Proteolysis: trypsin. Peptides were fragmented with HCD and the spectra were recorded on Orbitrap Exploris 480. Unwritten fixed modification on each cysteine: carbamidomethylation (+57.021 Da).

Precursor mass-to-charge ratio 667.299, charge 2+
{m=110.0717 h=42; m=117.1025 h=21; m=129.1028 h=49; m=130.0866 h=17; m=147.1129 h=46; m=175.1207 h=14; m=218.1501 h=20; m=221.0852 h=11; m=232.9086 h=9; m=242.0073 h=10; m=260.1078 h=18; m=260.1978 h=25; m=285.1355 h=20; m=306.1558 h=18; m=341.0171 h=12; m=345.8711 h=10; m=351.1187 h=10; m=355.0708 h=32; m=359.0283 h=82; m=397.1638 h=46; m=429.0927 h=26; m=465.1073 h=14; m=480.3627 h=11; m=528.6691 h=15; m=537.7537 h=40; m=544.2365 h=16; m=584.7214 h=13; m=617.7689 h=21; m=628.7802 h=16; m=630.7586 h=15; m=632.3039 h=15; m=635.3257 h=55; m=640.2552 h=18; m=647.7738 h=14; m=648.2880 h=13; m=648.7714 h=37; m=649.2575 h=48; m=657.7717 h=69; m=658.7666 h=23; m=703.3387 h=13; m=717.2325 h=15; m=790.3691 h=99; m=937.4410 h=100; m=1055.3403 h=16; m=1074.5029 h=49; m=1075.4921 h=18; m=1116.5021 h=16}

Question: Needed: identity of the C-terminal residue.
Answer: That is arginine (R).

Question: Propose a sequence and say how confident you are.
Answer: VCHFSAAEQER
P(correct): 0.99

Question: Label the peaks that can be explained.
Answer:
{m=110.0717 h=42 immonium H; m=117.1025 h=21 ?; m=129.1028 h=49 ?; m=130.0866 h=17 ?; m=147.1129 h=46 ?; m=175.1207 h=14 y1; m=218.1501 h=20 ?; m=221.0852 h=11 ?; m=232.9086 h=9 ?; m=242.0073 h=10 ?; m=260.1078 h=18 b2; m=260.1978 h=25 ?; m=285.1355 h=20 ?; m=306.1558 h=18 ?; m=341.0171 h=12 ?; m=345.8711 h=10 ?; m=351.1187 h=10 ?; m=355.0708 h=32 ?; m=359.0283 h=82 ?; m=397.1638 h=46 b3; m=429.0927 h=26 ?; m=465.1073 h=14 ?; m=480.3627 h=11 ?; m=528.6691 h=15 ?; m=537.7537 h=40 y9^2; m=544.2365 h=16 b4; m=584.7214 h=13 ?; m=617.7689 h=21 y10^2; m=628.7802 h=16 ?; m=630.7586 h=15 ?; m=632.3039 h=15 y5; m=635.3257 h=55 ?; m=640.2552 h=18 ?; m=647.7738 h=14 ?; m=648.2880 h=13 ?; m=648.7714 h=37 ?; m=649.2575 h=48 ?; m=657.7717 h=69 ?; m=658.7666 h=23 ?; m=703.3387 h=13 y6; m=717.2325 h=15 ?; m=790.3691 h=99 y7; m=937.4410 h=100 y8; m=1055.3403 h=16 ?; m=1074.5029 h=49 y9; m=1075.4921 h=18 ?; m=1116.5021 h=16 ?}

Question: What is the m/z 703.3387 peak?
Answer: The ion y6 accounts for m/z 703.3387: the last 6 residues (AAEQER), charge 1+.

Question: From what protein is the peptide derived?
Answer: Uncharacterized protein (RL2905, Q1MF79, Rhizobium johnstonii), residues 66 to 76 (shared; other genes: 7).

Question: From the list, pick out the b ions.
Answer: b2, b3 and b4.

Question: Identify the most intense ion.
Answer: m/z 937.4410 is due to y8, that is, the last 8 residues (FSAAEQER), charge 1+.